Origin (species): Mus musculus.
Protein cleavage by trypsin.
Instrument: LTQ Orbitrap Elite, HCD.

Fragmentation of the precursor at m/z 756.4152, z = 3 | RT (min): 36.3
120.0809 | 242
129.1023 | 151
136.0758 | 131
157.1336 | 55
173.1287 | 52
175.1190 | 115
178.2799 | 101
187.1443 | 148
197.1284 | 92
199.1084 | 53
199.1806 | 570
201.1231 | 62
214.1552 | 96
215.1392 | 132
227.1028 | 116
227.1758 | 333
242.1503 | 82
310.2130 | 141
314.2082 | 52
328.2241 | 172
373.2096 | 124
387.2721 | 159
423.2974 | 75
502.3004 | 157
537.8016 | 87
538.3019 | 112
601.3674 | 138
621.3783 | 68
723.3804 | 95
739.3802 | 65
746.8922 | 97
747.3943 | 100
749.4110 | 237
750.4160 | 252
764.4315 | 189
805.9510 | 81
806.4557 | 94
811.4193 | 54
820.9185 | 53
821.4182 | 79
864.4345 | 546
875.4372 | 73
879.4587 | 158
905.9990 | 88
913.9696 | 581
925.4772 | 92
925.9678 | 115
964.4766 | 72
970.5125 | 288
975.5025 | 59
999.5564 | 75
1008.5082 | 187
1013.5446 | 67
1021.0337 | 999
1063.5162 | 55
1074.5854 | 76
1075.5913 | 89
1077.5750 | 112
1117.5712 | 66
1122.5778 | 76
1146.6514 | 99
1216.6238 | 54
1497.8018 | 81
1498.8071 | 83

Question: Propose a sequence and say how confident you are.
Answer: LLTLVSTRDFIEDYVDVLR
P(correct): 0.99
Competing matches: none in contention

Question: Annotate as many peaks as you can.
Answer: 120.08: Imm-F, 136.08: Imm-Y, 175.12: y1, 187.14: internal LT-CO, 197.13: internal LT-H2O, 199.18: a2, 215.14: internal LT, 227.18: b2, 310.21: b3-H2O, 314.21: internal TLV, 328.22: b3, 387.27: y3, 423.30: b4-H2O, 502.30: y4, 601.37: y5, 750.42: precursor-H2O^3, 764.43: y6, 820.92: y13^2, 821.42: y13^2 iso1, 864.43: y14^2, 879.46: y7, 913.97: y15^2, 970.51: y16^2, 1008.51: y8, 1021.03: y17^2, 1077.58: y18^2, 1146.65: b10

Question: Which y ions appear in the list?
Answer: y1, y3, y4, y5, y6, y7, y8, y13, y14, y15, y16, y17 and y18.

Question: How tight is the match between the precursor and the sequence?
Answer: Since the calculated m/z is 756.4142, the error works out to +1.3 ppm.

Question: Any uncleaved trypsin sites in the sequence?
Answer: 1, namely after R8.

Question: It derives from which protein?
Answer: Bromodomain adjacent to zinc finger domain protein 1A (Baz1a, O88379), residues 625 to 643.